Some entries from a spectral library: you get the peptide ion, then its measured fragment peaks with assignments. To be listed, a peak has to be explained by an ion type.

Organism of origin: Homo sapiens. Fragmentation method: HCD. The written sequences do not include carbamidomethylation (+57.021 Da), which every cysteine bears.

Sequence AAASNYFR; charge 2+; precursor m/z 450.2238
115.087	60	a2
120.082	6	imm(F)
131.082	6	internal AS-28
136.076	6	imm(Y)
143.082	55	b2
158.093	4	y1-17
159.077	7	internal AS
175.120	31	y1
202.083	5	internal SN
214.119	8	b3
255.111	2	internal ASN-18
273.121	4	internal ASN
283.144	3	b4-18
305.162	9	y2-17
322.188	20	y2
365.148	4	internal SNY
370.178	2	y6-18^2
436.184	2	internal ASNY
468.228	5	y3-17
485.252	25	y3
582.272	10	y4-17
599.296	36	y4
668.316	4	y5-18
669.303	7	y5-17
686.328	78	y5
739.355	13	y6-18
757.366	100	y6
828.401	9	y7
How sure: high

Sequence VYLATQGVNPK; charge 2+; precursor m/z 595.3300
129.102	16	y1-18
130.086	3	y1-17
136.076	58	imm(Y)
147.113	4	y1
157.134	4	internal LA-28
185.129	4	internal LA
226.155	4	y2-18
235.144	100	a2
244.167	24	y2
249.161	4	internal YL-28
263.139	95	b2
277.154	7	internal YL
348.190	4	internal YLA
358.208	26	y3
376.224	24	b3
514.299	29	y5
642.358	7	y6
743.405	55	y7
796.427	4	y8-18
814.440	60	y8
815.428	31	b8-17
927.525	71	y9
How sure: high

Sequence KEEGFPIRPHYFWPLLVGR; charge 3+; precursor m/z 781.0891
120.080	14	imm(F)
136.074	5	imm(Y)
158.091	4	y1-17
159.090	9	imm(W)
175.118	19	y1
183.148	9	internal PI-28
211.142	8	internal PI
215.112	3	y2-17
227.173	3	internal LL
230.148	4	a2
232.138	4	y2
235.117	6	internal PH
240.132	24	b2-18
241.116	9	b2-17
258.143	12	b2
314.179	4	y3-17
324.225	5	internal PLL
327.717	4	y6^2
331.207	5	y3
367.243	6	internal PIR
369.174	6	b3-18
370.158	4	b3-17
387.184	7	b3
444.288	8	y4
557.373	6	y5
563.278	10	a5
573.260	4	b5-18
591.272	8	b5
596.317	4	b10^2
637.398	4	y6-17
654.424	56	y6
669.330	5	b11-17^2
677.844	5	b11^2
692.873	3	y11^2
693.375	3	y11^2 M+1
751.376	5	b12^2
751.876	5	b12^2 M+1
770.924	5	y12^2
775.414	4	p-17^3
775.744	7	p-17^3 M+1
840.502	17	y7
844.415	4	b13^2
844.915	6	b13^2 M+1
867.479	8	y14-17^2
867.980	10	y14-17^2 M+1
875.991	71	y14^2
876.493	86	y14^2 M+1
949.532	12	y15^2
950.028	18	y15^2 M+1
957.512	4	b8
969.518	3	y16-17^2
978.035	55	y16^2
978.537	81	y16^2 M+1
987.568	17	y8
1033.554	6	y17-18^2
1034.049	10	y17-17^2
1042.556	56	y17^2
1043.057	100	y17^2 M+1
1098.073	5	y18-18^2
1098.569	16	y18-17^2
1107.077	52	y18^2
1107.578	97	y18^2 M+1
1150.634	8	y9
1384.741	21	y11
1385.744	21	y11 M+1
How sure: high